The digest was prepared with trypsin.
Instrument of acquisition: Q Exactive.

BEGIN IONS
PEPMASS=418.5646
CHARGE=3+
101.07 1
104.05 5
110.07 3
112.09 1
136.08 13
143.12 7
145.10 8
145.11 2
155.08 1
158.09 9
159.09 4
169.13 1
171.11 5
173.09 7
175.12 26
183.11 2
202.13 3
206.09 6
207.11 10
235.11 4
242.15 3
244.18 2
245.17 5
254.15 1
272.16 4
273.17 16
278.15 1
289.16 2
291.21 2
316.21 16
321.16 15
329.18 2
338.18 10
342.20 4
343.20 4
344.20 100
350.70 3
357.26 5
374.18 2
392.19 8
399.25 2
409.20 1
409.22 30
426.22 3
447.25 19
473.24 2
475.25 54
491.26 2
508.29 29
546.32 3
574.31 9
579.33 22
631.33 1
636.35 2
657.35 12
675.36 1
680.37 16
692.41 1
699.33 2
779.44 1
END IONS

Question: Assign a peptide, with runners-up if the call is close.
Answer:
1) [iTRAQ4plex]-GAAMVTAVAYR, very high

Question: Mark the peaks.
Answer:
mz,ion
175.12,y1+
338.18,y2+
409.22,y3+
508.29,y4+
579.33,y5+
680.37,y6+
779.44,y7+
491.26,y9++
202.13,b1+
273.17,b2+
344.20,b3+
475.25,b4+
574.31,b5+
675.36,b6+
158.09,y1-NH3+
321.16,y2-NH3+
392.19,y3-NH3+
657.35,b6-H2O+
245.17,a2+
316.21,a3+
447.25,a4+
546.32,a5+
143.12,int AV-CO
145.10,int TA-CO
155.08,int TA-H2O
171.11,int AV
173.09,int TA
207.11,int AY-CO
235.11,int AY
242.15,int AVA
254.15,int VTA-H2O
272.16,int VTA
343.20,int TAVA
104.05,imm(M)
112.09,imm(R-NH3)
136.08,imm(Y)
145.11,tag ion

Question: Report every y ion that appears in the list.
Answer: y1, y2, y3, y4, y5, y6, y7 and y9.

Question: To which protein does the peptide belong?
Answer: Hexokinase-1 (Hk1, P17710), residues 508 to 518; number of other genes with the same peptide: 1.

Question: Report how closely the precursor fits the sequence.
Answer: A theoretical m/z of 418.5646 puts the error at 0.0 ppm.

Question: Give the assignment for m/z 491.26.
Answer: The signal at m/z 491.26 corresponds to y9++, namely the last 9 residues (AMVTAVAYR), charge 2+.